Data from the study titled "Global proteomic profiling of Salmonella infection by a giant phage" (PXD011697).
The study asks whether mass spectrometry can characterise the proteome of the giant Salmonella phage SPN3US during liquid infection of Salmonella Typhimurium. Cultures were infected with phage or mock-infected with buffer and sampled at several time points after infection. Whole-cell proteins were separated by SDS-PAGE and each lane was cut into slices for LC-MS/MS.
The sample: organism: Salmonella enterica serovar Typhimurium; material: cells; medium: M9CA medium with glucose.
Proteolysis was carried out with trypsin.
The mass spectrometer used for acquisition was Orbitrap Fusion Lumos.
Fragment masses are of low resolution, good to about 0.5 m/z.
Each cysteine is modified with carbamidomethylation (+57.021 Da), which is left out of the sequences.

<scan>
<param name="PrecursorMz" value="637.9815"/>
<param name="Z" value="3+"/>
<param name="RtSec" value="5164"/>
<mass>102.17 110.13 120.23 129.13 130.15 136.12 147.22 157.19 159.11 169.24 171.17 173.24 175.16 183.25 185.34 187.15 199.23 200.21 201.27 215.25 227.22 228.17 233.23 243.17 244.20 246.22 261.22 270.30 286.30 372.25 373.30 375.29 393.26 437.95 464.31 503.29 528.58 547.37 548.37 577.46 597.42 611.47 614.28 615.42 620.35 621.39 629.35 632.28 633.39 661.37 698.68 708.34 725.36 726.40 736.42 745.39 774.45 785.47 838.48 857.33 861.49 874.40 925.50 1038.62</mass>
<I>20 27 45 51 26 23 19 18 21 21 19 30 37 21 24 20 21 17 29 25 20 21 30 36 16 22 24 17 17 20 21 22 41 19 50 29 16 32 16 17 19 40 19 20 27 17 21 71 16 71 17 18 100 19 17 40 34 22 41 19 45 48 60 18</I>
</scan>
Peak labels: 175.16 = y1 +R, 246.22 = y2 +A, 393.26 = y3 +F, 464.31 = y4 +A, 611.47 = y5 +M(+15.99), 725.36 = y6 +N, 838.48 = y7 +L, 925.50 = y8 +S, 1038.62 = y9 +L, 261.22 = b2 +M(+15.99)L, 503.29 = b4 +NQ, 745.39 = b6 +EL, 874.40 = b7 +E, 157.19 = y1-H2O, 228.17 = y2-H2O, 708.34 = y6-NH3, 243.17 = b2-H2O, 614.28 = b5-H2O, 233.23 = a2, 375.29 = b3 or y3-H2O, 120.23 = imm(F), 726.40 = y6 M+1
Interpretation: M(+15.99)LNQELELSLNM(+15.99)AFAR
Confidence: very high, 99%
Mass error: -0.2 ppm | Bonds covered: 12 of 15 | Residues whose order the peaks leave open: M1-L2, N3-Q4, E5-L6